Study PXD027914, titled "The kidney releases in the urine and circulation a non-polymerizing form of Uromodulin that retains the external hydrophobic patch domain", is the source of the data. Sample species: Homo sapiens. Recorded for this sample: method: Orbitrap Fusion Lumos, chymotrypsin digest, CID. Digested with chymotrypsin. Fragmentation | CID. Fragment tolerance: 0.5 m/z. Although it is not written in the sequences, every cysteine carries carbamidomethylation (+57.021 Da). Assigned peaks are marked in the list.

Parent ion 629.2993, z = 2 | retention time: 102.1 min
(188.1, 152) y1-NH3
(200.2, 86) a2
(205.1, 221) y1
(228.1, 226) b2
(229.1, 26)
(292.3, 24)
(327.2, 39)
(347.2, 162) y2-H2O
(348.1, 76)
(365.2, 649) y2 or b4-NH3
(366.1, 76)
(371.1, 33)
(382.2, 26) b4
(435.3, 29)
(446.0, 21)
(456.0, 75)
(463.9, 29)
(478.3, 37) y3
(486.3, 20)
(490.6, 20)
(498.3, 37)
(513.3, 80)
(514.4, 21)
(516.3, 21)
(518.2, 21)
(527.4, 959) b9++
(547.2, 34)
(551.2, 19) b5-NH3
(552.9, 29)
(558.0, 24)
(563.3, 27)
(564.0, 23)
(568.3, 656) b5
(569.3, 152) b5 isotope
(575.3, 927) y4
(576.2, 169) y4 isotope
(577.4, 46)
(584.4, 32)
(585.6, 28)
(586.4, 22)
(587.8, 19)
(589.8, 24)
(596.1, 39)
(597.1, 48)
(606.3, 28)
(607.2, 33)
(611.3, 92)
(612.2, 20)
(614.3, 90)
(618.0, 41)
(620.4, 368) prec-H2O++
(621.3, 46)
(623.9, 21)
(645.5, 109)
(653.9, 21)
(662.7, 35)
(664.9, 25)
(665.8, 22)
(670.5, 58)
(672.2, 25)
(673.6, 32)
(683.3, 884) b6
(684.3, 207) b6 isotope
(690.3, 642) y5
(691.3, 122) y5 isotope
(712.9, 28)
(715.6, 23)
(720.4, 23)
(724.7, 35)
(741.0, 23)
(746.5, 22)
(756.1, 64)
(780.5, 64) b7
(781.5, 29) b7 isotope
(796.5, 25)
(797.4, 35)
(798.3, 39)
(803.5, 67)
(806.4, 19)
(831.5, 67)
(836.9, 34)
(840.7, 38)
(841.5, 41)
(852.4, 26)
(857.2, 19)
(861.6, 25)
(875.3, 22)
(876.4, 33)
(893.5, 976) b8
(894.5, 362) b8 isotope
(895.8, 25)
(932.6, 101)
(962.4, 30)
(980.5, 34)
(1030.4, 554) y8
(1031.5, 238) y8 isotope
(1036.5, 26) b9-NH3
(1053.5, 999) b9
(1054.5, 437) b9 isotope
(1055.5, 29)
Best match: RAPGWDPLCW - very strong, 99%
Mass error: +6.3 ppm; Intensity explained: 79%; Bond coverage: 7 of 9; Neutral mass: 1256.584 Da; Stretches of unproven order: R1-A2, P3-G4